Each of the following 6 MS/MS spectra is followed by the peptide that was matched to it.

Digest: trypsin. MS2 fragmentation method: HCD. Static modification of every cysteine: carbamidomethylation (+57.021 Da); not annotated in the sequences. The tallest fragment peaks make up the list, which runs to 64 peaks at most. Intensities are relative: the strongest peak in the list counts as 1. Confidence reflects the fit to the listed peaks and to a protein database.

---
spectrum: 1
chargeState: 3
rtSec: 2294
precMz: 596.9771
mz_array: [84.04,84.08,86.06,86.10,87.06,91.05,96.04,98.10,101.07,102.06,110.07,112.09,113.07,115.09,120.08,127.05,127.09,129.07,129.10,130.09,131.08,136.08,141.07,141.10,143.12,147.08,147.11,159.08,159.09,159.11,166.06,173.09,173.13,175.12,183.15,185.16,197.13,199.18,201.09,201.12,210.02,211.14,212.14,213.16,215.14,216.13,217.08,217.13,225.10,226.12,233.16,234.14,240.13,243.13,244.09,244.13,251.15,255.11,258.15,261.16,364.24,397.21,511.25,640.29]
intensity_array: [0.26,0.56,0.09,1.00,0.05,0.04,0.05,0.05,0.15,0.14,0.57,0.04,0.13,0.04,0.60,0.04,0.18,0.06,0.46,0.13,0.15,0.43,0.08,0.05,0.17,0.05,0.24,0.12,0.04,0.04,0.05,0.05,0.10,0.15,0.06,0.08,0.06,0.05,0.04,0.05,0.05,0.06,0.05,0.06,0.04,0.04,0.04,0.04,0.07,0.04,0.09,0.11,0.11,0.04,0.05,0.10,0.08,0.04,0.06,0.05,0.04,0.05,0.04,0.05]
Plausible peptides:
  GTVLIHSAEQLENYSK: probable
Molecular formula: C78H125N21O27; Theoretical neutral mass: 1787.9054 Da; Share of listed intensity explained: 60%; Bond coverage: 7 of 15; Precursor neutral mass: 1787.909 Da
Annotation: 84.04 (imm. E-H2O), 84.08 (imm. K-NH3), 86.10 (imm. L/I), 87.06 (imm. N), 101.07 (imm. Q), 102.06 (imm. E), 110.07 (imm. H), 129.10 (y1-H2O), 130.09 (y1-NH3), 131.08 (a2), 136.08 (imm. Y), 141.07 (b2-H2O), 147.11 (y1), 159.08 (b2), 216.13 (y2-H2O), 234.14 (y2), 240.13 (b3-H2O), 258.15 (b3), 364.24 (int. LIH), 397.21 (y3), 511.25 (y4), 640.29 (y5)

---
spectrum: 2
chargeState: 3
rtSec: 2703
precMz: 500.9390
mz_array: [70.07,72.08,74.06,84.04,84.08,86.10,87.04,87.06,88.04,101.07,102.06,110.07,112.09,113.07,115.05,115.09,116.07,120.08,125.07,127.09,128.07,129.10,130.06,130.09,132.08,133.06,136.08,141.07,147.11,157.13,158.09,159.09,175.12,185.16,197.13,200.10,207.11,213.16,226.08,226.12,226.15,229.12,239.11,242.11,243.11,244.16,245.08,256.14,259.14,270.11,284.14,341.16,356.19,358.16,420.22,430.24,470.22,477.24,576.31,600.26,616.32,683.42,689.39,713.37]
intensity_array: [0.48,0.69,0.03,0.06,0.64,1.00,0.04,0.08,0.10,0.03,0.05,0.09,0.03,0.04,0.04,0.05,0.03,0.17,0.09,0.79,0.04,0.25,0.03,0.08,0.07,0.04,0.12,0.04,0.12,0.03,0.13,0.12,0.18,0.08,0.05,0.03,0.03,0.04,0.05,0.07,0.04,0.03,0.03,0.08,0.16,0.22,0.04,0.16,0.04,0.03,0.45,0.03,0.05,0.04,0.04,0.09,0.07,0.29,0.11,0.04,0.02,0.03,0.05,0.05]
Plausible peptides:
  NQIDEIVLVGGSTR: secure
Molecular formula: C63H109N19O23; Theoretical neutral mass: 1499.7944 Da; Share of listed intensity explained: 39%; Bond coverage: 8 of 13; Precursor neutral mass: 1499.795 Da
Annotation: 72.08 (imm. V), 74.06 (imm. T), 84.04 (imm. E-H2O), 86.10 (imm. L/I), 87.06 (a1), 88.04 (imm. D), 101.07 (imm. Q), 102.06 (imm. E), 112.09 (imm. R-NH3), 158.09 (y1-NH3), 175.12 (y1), 226.08 (b2-NH3), 243.11 (b2), 259.14 (y2-NH3), 356.19 (b3), 358.16 (int. IDE), 420.22 (y4), 477.24 (y5), 576.31 (y6), 600.26 (b5), 689.39 (y7)

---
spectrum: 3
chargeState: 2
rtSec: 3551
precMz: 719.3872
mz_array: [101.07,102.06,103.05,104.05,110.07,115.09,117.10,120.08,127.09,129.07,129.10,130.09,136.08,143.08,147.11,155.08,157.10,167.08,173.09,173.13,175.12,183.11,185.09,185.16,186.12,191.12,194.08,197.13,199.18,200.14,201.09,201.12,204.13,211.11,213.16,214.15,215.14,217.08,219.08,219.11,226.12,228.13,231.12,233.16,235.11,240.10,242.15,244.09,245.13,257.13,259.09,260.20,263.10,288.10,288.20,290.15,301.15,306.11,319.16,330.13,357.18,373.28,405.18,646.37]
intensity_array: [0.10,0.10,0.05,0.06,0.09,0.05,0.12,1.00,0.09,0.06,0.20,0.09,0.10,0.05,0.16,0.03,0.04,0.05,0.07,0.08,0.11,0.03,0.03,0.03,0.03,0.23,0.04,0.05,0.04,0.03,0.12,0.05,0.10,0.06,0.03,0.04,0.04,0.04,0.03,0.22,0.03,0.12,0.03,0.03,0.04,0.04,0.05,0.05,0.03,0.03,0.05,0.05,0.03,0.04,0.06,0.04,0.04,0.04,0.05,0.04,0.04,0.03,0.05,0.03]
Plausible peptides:
  FAAEEISSMVLIK: probable
Molecular formula: C65H108N14O20S; Theoretical neutral mass: 1436.7585 Da; Share of listed intensity explained: 47%; Bond coverage: 5 of 12; Precursor neutral mass: 1436.760 Da
Annotation: 102.06 (imm. E), 104.05 (imm. M), 120.08 (imm. F), 129.10 (y1-H2O), 130.09 (y1-NH3), 147.11 (y1), 191.12 (a2), 219.11 (b2), 260.20 (y2), 288.10 (int. SSM-H2O), 290.15 (b3), 306.11 (int. SSM), 330.13 (int. AEE), 373.28 (y3), 405.18 (int. SSMV)

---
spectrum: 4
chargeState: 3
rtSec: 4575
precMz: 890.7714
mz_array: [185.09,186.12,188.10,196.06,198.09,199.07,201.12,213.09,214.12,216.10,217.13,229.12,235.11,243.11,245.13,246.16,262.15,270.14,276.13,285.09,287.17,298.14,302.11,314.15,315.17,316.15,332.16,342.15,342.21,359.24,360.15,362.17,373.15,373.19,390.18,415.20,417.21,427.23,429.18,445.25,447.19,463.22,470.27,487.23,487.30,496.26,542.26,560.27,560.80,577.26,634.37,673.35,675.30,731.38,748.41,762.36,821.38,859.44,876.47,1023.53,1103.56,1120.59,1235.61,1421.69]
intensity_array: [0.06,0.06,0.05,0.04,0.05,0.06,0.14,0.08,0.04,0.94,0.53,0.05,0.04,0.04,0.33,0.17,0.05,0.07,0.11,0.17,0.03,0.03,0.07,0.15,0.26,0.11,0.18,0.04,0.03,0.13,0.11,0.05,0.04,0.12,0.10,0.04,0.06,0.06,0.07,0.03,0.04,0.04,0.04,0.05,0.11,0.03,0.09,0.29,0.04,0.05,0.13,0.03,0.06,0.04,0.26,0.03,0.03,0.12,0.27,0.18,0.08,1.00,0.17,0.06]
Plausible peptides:
  TNVFDPFSLDLWDPFQNFQLAR: secure
Molecular formula: C126H176N30O35; Theoretical neutral mass: 2669.2914 Da; Share of listed intensity explained: 87%; Bond coverage: 13 of 21; Precursor neutral mass: 2669.292 Da
Annotation: 185.09 (int. DP-CO), 186.12 (int. NV-CO), 188.10 (a2), 198.09 (b2-H2O), 199.07 (b2-NH3), 201.12 (int. SL), 213.09 (int. DP), 214.12 (int. NV), 216.10 (b2), 217.13 (int. PF-CO), 229.12 (int. LD), 235.11 (int. FS), 243.11 (int. QN), 245.13 (int. PF), 246.16 (y2), 276.13 (int. FQ), 287.17 (a3), 298.14 (b3-NH3), 302.11 (int. WD), 314.15 (int. PFS-H2O), 315.17 (b3), 332.16 (int. PFS), 342.21 (y3-NH3), 359.24 (y3), 360.15 (int. FDP), 362.17 (int. VFD), 373.19 (int. PFQ), 390.18 (int. FQN), 415.20 (int. DLW), 447.19 (int. DPFS), 463.22 (int. FSLD), 470.27 (y4-NH3), 487.23 (int. PFQN), 487.30 (y4), 560.27 (int. PFSLD), 560.80 (y9++), 577.26 (b5), 673.35 (int. PFSLDL), 731.38 (y6-NH3), 748.41 (y6), 762.36 (int. PFQNFQ), 821.38 (b7), 859.44 (y7-NH3), 876.47 (y7), 1023.53 (y8), 1103.56 (y9-NH3), 1120.59 (y9), 1235.61 (y10), 1421.69 (y11)

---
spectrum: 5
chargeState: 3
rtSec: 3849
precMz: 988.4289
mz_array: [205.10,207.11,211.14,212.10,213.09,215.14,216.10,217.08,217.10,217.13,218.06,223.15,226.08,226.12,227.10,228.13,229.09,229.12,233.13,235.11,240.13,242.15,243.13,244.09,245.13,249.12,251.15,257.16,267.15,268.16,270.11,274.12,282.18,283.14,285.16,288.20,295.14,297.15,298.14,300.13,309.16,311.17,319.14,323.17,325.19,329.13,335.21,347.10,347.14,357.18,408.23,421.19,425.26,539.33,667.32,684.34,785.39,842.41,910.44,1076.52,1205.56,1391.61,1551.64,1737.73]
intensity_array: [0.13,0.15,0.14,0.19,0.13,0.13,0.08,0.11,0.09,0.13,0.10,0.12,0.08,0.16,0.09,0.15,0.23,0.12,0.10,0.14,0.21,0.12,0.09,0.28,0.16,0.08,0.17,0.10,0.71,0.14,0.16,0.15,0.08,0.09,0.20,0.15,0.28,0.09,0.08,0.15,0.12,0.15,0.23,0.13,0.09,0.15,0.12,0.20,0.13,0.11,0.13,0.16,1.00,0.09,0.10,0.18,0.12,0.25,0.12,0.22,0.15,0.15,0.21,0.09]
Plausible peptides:
  FFGNLMDAGLCSVCGEESFGTGSDHIR: probable
Molecular formula: C125H187N35O43S3; Theoretical neutral mass: 2962.2684 Da; Share of listed intensity explained: 50%; Bond coverage: 11 of 26; Precursor neutral mass: 2962.265 Da
Annotation: 216.10 (int. GTG), 242.15 (int. AGL), 244.09 (int. DAG), 267.15 (a2), 285.16 (int. GNL), 288.20 (y2), 295.14 (b2), 319.14 (int. FGN), 329.13 (int. CSV-H2O), 347.10 (int. CGE), 347.14 (int. CSV), 357.18 (int. DAGL), 408.23 (y3-NH3), 425.26 (y3), 667.32 (y6-NH3), 684.34 (y6), 785.39 (y7), 842.41 (y8), 1076.52 (y10), 1205.56 (y11), 1391.61 (y13), 1551.64 (y14), 1737.73 (y16)

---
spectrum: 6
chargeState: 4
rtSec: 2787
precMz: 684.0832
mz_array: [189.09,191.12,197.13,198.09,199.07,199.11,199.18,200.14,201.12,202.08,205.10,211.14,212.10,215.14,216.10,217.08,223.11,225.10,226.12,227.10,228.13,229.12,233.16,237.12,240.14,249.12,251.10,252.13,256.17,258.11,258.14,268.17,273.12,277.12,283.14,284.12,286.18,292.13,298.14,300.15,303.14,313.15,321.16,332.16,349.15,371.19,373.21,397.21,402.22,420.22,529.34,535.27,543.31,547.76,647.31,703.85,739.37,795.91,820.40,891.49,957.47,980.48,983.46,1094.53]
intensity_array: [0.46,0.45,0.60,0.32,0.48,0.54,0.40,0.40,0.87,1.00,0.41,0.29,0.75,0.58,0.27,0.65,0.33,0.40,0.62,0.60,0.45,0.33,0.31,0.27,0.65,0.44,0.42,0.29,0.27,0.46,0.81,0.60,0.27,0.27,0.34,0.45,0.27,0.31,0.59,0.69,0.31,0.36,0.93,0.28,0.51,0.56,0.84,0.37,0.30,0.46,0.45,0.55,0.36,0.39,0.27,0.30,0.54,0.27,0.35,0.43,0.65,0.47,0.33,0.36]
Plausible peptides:
  NSGPNTDSLADALAIAQHHDAVTGTEK: probable
Molecular formula: C113H181N35O44; Theoretical neutral mass: 2732.3002 Da; Share of listed intensity explained: 19%; Bond coverage: 9 of 26; Precursor neutral mass: 2732.304 Da
Annotation: 202.08 (b2), 258.14 (y2-H2O), 535.27 (y5), 547.76 (y10++), 647.31 (y12++), 703.85 (y13++), 739.37 (y14++), 795.91 (y15++), 820.40 (y8), 957.47 (y9), 1094.53 (y10)